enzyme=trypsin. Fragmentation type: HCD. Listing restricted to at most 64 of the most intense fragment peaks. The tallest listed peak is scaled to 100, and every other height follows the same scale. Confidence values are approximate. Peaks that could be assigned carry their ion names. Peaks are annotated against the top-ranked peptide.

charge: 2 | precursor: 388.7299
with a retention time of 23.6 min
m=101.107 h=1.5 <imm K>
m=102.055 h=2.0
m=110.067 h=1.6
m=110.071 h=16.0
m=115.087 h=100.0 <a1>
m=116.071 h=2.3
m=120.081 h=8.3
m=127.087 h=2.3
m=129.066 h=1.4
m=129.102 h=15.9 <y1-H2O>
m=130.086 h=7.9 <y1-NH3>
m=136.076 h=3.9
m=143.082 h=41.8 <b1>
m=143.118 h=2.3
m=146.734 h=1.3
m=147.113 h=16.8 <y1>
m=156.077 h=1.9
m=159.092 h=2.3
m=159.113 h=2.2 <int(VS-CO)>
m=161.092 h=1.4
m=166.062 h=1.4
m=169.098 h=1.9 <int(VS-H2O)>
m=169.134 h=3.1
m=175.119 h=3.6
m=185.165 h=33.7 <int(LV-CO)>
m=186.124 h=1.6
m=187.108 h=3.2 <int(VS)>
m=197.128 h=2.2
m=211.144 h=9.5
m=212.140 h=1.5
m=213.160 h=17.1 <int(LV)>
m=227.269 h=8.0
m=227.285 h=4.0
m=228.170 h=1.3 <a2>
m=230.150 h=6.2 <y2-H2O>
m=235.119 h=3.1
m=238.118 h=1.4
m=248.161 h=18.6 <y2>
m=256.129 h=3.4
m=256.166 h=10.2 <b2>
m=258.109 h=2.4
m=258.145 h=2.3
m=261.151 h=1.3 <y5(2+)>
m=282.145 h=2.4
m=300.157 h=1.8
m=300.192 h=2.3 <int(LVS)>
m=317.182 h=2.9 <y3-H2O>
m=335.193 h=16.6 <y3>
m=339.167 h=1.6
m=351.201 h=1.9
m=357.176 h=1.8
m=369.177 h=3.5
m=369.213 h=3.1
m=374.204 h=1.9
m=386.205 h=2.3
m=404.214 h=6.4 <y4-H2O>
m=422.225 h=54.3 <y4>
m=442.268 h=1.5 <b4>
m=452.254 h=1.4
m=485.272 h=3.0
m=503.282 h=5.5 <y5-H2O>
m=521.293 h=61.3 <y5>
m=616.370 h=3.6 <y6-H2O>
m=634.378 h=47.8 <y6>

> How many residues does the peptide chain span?
Length: 7 residues.

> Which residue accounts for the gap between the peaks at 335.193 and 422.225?
Measured gap 87.032 versus residue mass 87.032: a match to serine (S).

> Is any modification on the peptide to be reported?
The answer is yes: carbamylation on the N-terminus.

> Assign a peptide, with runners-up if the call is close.
(carb)-VLVSSTK
Probability: 90%